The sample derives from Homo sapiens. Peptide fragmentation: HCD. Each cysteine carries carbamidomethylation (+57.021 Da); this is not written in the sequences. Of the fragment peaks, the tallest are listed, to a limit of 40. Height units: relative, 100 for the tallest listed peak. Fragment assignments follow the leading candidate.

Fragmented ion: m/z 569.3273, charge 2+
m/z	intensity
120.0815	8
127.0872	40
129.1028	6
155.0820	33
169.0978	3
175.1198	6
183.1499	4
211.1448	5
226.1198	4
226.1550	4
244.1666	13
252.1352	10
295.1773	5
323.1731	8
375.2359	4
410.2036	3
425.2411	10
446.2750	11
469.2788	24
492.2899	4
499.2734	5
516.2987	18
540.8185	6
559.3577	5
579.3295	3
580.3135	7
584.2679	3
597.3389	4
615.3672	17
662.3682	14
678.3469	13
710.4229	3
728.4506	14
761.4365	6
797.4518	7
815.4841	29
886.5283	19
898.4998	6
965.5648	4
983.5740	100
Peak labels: 175.1198 y1, 516.2987 y4, 615.3672 y5, 728.4506 y6, 815.4841 y7, 886.5283 y8, 983.5740 y9, 492.2899 y9^2+, 540.8185 y10^2+, 155.0820 b2, 252.1352 b3, 323.1731 b4, 410.2036 b5, 499.2734 y4-NH3, 965.5648 y9-H2O, 127.0872 a2, 295.1773 a4, 169.0978 internal PA, 183.1499 internal PL-CO, 211.1448 internal PL
Rank 1: GPPASIVPLMR (prob. 0.99)
Calculated monoisotopic mass: 1136.6376 Da; Mass error: +2.1 ppm; Explained intensity: 68%; Protein match: Serine/threonine-protein kinase PAK 4 (PAK4, O96013)